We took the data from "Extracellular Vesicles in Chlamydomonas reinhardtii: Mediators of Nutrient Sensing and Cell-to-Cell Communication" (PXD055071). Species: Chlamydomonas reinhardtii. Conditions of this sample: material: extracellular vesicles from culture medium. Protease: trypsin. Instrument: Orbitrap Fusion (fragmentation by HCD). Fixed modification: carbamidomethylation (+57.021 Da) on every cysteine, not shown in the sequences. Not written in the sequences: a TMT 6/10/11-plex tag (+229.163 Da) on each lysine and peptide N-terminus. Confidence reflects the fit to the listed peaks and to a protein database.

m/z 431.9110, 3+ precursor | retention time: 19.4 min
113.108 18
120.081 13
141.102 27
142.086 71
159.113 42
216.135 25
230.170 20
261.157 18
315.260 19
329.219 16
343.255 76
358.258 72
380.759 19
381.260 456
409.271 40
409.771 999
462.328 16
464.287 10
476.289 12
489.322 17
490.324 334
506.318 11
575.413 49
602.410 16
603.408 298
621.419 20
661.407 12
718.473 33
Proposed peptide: LYHESLFR - probable, 85%
Chemical formula: C58[13C]4H93N14[15N]O15
Monoisotopic mass: 1292.7080 Da
Intensity explained: 5%
Bonds covered: 2 of 7
Source protein: Guanosine nucleotide diphosphate dissociation inhibitor (CHLRE_09g388467v5, A8J146)
Organism: Chlamydomonas reinhardtii
Stretches of unproven order: H3-R8
Ions assigned: 343.26: b_1, 230.17: whole tag, 315.26: a_1, 120.08: imm(F), 506.32: b_2